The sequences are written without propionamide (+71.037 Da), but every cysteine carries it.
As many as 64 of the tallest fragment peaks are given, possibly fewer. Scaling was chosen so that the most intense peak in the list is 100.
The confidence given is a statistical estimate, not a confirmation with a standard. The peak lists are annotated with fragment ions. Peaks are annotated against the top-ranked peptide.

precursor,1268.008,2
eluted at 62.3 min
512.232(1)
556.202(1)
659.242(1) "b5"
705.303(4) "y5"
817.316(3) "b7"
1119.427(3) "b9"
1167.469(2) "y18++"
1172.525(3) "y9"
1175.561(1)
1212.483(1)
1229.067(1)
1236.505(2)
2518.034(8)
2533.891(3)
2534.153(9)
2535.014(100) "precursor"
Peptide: NSFYM[Oxidation]GTCQDEPEQLDDWNR
Probability correct: 90%
Theoretical neutral mass: 2534.0115 Da | Bonds covered: 6 of 19 | Protein: Nuclear mitotic apparatus protein 1 (NUMA1, Q14980) | Protein positions: 1900-1919 | Organism: Homo sapiens | Neutral mass: 2534.001 Da | Residues whose order the peaks leave open: N1-S2, F3-M5, G6-T7, C8-Q9, D10-E11, P12-L15, D16-R20

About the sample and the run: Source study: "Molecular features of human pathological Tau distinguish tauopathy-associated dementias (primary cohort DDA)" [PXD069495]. Organism of origin: Homo sapiens. Sample conditions: material: cerebral cortex; clinical group: chronic traumatic encephalopathy; extract: sarkosyl-insoluble fraction. Proteins were cut into peptides with trypsin. Recorded on timsTOF Pro.